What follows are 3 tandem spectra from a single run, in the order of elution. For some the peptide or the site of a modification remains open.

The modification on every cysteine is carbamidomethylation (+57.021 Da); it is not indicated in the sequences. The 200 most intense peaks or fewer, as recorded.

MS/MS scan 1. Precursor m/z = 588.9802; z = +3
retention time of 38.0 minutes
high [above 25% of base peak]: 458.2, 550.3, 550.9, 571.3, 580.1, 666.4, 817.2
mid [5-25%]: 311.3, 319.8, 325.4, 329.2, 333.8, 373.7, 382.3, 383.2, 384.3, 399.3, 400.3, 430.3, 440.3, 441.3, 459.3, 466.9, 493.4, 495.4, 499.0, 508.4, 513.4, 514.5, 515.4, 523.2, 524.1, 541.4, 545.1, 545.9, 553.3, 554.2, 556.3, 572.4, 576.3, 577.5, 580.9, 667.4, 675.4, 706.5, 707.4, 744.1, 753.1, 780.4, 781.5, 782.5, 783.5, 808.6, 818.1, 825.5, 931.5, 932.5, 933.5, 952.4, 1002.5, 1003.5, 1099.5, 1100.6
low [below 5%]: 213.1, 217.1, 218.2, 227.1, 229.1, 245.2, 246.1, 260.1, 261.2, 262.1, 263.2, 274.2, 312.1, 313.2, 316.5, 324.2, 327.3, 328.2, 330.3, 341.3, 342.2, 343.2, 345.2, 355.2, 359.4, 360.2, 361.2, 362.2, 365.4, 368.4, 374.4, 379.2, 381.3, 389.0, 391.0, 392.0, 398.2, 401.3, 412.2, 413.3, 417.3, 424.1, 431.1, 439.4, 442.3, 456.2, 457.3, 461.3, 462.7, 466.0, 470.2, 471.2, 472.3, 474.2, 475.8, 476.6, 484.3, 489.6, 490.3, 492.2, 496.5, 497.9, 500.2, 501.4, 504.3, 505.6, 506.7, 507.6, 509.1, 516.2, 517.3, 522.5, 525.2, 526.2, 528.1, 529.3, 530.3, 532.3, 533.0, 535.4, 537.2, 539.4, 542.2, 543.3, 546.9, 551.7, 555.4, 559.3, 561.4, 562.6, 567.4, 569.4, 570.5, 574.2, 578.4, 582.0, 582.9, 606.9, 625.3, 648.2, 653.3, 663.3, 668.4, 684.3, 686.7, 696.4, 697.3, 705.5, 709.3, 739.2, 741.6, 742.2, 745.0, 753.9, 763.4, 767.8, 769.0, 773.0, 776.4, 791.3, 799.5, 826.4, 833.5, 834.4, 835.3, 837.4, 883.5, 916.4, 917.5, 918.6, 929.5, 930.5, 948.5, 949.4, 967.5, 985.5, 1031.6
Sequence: ARNPNLPPETVDSLKN
ID confidence: near certain
Lower-ranked matches: nothing close
Monoisotopic mass: 1763.9166 Da
Precursor mass error: +1.2 ppm
Fragment ions: 261.2 -> y2, 333.8 -> b6++, 342.2 -> b3, 382.3 -> b7++, 461.3 -> y4, 541.4 -> y10-H2O++, 545.1 -> b15+++, 550.3 -> y10++, 553.3 -> b5, 576.3 -> y5, 666.4 -> b6, 667.4 -> b6 isotope, 675.4 -> y6, 753.1 -> b14++, 763.4 -> b7, 776.4 -> y7, 817.2 -> b15++, 1002.5 -> y9, 1003.5 -> y9 isotope, 1099.5 -> y10, 1100.6 -> y10 isotope

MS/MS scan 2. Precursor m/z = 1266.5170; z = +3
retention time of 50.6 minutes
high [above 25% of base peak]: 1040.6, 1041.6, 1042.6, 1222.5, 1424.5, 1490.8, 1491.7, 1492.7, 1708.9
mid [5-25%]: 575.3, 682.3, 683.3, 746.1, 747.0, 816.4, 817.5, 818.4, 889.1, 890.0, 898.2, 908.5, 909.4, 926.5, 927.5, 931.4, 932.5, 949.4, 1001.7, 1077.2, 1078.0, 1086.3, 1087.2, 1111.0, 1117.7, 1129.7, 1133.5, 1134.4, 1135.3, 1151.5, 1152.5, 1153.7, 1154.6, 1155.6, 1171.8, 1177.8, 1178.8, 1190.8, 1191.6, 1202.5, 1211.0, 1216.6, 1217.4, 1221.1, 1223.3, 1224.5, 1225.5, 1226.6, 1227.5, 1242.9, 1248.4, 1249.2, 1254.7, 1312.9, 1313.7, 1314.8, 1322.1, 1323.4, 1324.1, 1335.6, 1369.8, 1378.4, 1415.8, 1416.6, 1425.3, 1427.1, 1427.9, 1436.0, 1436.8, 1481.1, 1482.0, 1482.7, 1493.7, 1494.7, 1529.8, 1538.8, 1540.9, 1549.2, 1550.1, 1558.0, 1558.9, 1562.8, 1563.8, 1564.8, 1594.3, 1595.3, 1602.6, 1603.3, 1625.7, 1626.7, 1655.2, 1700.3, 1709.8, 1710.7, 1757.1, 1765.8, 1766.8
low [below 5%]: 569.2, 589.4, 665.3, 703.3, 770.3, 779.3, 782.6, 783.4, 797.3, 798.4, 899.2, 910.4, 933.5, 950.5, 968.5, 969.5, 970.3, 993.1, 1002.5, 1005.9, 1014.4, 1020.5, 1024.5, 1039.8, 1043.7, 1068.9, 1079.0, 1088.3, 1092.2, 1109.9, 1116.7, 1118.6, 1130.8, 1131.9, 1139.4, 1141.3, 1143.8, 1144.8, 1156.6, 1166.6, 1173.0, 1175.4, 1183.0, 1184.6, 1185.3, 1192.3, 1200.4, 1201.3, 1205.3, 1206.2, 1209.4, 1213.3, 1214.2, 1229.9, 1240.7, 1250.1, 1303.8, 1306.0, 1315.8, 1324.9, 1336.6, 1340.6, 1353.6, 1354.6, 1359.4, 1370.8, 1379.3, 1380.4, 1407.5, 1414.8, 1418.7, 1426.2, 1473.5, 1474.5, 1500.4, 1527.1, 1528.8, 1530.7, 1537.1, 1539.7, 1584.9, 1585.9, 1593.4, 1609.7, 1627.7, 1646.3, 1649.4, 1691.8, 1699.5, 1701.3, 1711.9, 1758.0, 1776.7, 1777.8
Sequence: EHNPDQLDSDSDRIGDTCDN[Deamidated]NQDIDEDGHQNNL selected as M+1
ID confidence: toss-up
Lower-ranked matches: EHNPDQLDSDSDRIGDTCDNN[Deamidated]QDIDEDGHQNNL selected as M+1, long shot; EHNPDQLDSDSDRIGDTCDNNQ[Deamidated]DIDEDGHQNNL selected as M+1, long shot
Fragment ions under the best match: 682.3 -> y6, 797.3 -> y7, 798.4 -> y7 isotope, 816.4 -> b7-H2O, 817.5 -> b7-H2O isotope, 898.2 -> b16++, 926.5 -> y8, 927.5 -> y8 isotope, 931.4 -> b8-H2O, 932.5 -> b8-H2O isotope, 949.4 -> b8, 950.5 -> b8 isotope, 1041.6 -> y9, 1042.6 -> y9 isotope, 1086.3 -> b19++, 1133.5 -> b10-H2O, 1134.4 -> b10-NH3 or b20-H2O++, 1151.5 -> b10, 1154.6 -> y10, 1155.6 -> y10 isotope, 1191.6 -> b21-H2O++, 1222.5 -> y21++, 1322.1 -> b23++, 1353.6 -> b12, 1354.6 -> b12 isotope, 1369.8 -> b24-H2O++, 1378.4 -> b24++, 1424.5 -> y25++, 1427.1 -> b25-H2O++, 1436.0 -> b25++, 1549.2 -> b27-H2O++, 1558.0 -> b27++, 1602.6 -> y28++, 1626.7 -> y14, 1627.7 -> y14 isotope, 1708.9 -> y30++, 1765.8 -> y31++

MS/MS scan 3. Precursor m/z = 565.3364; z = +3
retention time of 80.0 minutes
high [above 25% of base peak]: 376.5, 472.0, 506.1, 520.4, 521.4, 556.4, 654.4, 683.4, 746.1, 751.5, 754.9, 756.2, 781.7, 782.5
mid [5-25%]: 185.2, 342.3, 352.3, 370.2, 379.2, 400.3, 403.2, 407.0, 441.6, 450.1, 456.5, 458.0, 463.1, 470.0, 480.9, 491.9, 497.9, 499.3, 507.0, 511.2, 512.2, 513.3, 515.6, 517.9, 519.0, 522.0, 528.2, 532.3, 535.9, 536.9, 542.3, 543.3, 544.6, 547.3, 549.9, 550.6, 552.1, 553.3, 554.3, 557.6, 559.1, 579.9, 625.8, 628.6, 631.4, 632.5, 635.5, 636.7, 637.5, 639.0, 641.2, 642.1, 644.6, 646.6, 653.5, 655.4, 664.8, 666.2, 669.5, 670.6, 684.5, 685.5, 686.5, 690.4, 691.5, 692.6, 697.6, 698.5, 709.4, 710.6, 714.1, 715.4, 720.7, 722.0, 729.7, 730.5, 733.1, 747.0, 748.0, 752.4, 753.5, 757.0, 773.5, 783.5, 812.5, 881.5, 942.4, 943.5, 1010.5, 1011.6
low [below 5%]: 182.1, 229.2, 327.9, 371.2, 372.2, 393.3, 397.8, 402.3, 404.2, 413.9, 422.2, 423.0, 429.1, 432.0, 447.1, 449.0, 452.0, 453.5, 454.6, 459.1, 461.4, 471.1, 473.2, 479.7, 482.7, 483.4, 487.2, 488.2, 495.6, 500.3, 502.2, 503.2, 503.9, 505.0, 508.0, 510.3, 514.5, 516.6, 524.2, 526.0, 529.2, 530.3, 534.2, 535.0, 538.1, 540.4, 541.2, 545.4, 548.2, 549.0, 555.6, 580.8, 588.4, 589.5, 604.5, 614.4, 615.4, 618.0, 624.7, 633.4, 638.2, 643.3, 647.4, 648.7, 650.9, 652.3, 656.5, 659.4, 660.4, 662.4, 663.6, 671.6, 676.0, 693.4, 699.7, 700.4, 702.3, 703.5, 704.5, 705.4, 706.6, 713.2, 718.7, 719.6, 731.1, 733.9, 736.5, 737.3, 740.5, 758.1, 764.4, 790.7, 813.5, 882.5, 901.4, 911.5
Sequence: KAAVPDTVVEPALKAAL selected as M+1
ID confidence: near certain
Lower-ranked matches: nothing close
Monoisotopic mass: 1691.9822 Da
Fragment ions: 370.2 -> b4, 371.2 -> b4 isotope, 402.3 -> y4, 441.6 -> b9++, 456.5 -> y9++, 506.1 -> y10++ or b10++, 554.3 -> b11++ or a6, 556.4 -> y11++, 559.1 -> parent-H2O+++, 683.4 -> y7 or b7, 746.1 -> b15++, 781.7 -> b16++, 812.5 -> y8, 813.5 -> y8 isotope, 881.5 -> b9, 1010.5 -> b10 or y10

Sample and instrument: Material from Homo sapiens was analysed. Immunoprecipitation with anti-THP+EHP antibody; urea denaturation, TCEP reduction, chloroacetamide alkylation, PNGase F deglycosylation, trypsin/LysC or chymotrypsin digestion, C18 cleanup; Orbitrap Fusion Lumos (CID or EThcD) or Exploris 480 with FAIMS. The sample: method: Orbitrap Fusion Lumos, chymotrypsin digest, CID. The proteins had been digested by chymotrypsin. Fragmentation: CID. MS2 resolution: low (0.5 m/z tolerance).